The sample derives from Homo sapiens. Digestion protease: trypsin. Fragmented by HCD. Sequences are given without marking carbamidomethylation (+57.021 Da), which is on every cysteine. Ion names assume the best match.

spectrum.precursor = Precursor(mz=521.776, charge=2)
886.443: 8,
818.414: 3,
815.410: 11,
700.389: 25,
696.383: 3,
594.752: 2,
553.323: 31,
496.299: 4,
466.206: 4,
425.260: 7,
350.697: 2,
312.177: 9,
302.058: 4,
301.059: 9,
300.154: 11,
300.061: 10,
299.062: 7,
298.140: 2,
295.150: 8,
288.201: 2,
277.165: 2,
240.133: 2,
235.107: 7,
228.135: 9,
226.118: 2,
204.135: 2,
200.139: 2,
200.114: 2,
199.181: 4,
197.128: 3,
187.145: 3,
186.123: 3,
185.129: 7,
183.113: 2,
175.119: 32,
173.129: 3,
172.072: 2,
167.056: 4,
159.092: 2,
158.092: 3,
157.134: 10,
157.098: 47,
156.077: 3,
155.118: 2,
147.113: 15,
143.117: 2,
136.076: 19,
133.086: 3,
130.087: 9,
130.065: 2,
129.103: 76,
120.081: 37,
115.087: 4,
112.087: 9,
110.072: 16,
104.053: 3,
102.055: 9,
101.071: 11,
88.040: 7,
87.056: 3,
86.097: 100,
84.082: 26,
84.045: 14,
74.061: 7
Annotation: 175.119 (y(1)) | 312.177 (y(2)) | 425.260 (y(3)) | 496.299 (y(4)) | 553.323 (y(5)) | 277.165 (y(5)^2) | 700.389 (y(6)) | 350.697 (y(6)^2) | 815.410 (y(7)) | 886.443 (y(8)) | 157.098 (b(1)) | 228.135 (b(2)) | 158.092 (y(1)-17) | 295.150 (y(2)-17) | 129.103 (a(1)) | 200.139 (a(2)) | 157.134 (internal-AL-28) | 185.129 (internal-AL) | 86.097 (imm. L/I) | 88.040 (imm. D) | 110.072 (imm. H) | 112.087 (imm. R-17) | 120.081 (imm. F)
Putative peptide: [Carbamyl]-LADFGALHR, high, 99%
Modifications: carbamylation on the N-terminus
Molecular formula: C46H71N15O13
Monoisotopic mass: 1041.5356 Da
Share of listed intensity explained: 67%
From protein: Threonine--tRNA ligase, mitochondrial (TARS2, Q9BW92)
Taxon: Homo sapiens
Observed mass: 1041.537 Da